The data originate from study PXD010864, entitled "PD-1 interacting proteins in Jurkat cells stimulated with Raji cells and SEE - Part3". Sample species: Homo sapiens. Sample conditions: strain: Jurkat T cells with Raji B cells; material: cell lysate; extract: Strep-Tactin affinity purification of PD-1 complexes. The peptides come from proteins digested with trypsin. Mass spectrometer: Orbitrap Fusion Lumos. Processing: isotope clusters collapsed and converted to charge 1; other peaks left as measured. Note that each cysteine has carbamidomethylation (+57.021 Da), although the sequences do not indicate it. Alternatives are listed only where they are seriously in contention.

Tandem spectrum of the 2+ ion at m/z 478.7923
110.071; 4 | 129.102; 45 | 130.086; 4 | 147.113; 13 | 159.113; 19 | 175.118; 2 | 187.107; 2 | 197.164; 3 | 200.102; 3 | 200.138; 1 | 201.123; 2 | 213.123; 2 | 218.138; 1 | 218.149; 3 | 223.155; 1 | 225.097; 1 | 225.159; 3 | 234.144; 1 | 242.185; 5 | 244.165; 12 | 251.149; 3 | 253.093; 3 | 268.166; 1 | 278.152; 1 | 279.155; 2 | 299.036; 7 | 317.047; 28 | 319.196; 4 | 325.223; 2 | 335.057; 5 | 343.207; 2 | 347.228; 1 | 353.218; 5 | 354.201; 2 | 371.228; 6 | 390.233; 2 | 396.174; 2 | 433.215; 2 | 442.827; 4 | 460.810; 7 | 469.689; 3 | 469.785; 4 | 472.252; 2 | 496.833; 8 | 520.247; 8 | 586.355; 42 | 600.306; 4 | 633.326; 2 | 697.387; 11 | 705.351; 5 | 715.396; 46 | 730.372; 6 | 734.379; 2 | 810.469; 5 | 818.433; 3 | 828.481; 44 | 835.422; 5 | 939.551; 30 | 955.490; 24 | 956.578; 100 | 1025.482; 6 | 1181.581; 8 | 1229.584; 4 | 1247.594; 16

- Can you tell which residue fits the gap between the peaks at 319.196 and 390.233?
  The spacing comes out at 71.037. That corresponds to alanine (A), residue mass 71.037.

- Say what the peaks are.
  y1 at 147.113, y2 at 218.149, y3 at 319.196, y4 at 390.233, y6 at 586.355, y7 at 715.396, y8 at 828.481, b2 at 242.185, b3 at 371.228, b8 at 810.469, y1-18 at 129.102, y1-17 at 130.086, y2-18 at 200.138, y2-17 at 201.123, y4-17^2+ at 187.107, y7-18 at 697.387, b2-17 at 225.159, b3-18 at 353.218, b3-17 at 354.201, precursor-18^2+ at 469.785, precursor at 956.578, internal PVA at 268.166

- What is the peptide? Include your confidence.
  KLEPVATAK
Posterior probability: 99%

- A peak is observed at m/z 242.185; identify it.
  For m/z 242.185, the assignment is b2: the first 2 residues (KL), charge 1+.

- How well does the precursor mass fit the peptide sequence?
  The calculated m/z is 478.7924, so the error is -0.2 ppm.